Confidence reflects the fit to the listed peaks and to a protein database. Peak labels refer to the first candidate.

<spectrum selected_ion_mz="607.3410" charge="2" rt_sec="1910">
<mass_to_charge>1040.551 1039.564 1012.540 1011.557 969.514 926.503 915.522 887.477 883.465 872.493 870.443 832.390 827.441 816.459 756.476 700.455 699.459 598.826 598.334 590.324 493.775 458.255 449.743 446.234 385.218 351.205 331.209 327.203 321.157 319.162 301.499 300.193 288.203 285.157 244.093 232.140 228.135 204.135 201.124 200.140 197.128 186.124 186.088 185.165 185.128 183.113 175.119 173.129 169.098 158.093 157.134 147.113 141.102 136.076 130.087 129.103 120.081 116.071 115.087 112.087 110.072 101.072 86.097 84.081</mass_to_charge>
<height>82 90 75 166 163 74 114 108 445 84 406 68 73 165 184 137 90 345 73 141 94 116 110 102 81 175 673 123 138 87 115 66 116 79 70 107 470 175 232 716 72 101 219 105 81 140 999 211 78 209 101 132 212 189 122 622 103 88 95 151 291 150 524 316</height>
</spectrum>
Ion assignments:
mz,ion
175.119,y1 +R
331.209,y3 +GV
446.234,y4 +D
351.205,y6^2 +VR
887.477,y8 +GE
493.775,y9^2 +V
228.135,b2 +NL
327.203,b3 +V
883.465,b8
1039.564,b10 +GV
158.093,y1-17
870.443,y8-17
969.514,y9-17
200.140,a2
1011.557,a10
598.334,p-18^2
598.826,p-17^2
385.218,internal EVR
86.097,imm. L/I
112.087,imm. R-17
Rank 1: NLVGEVRDGVR (confidence 90%)
Elemental formula: C50H88N18O17
Intensity explained: 50%
Protein: Phosphoserine aminotransferase (serC, A0ABY6I9B9)
Position in protein: 51-61
Organism: Streptomyces peucetius
Neutral mass: 1212.667 Da
Order not fixed by the main ion series: N1-L2, G4-E5, V6-R7, G9-V10

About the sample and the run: The analysed material came from Streptomyces peucetius subsp. caesius. Protease: trypsin. Precursors were fragmented using HCD; instrument: Q Exactive HF.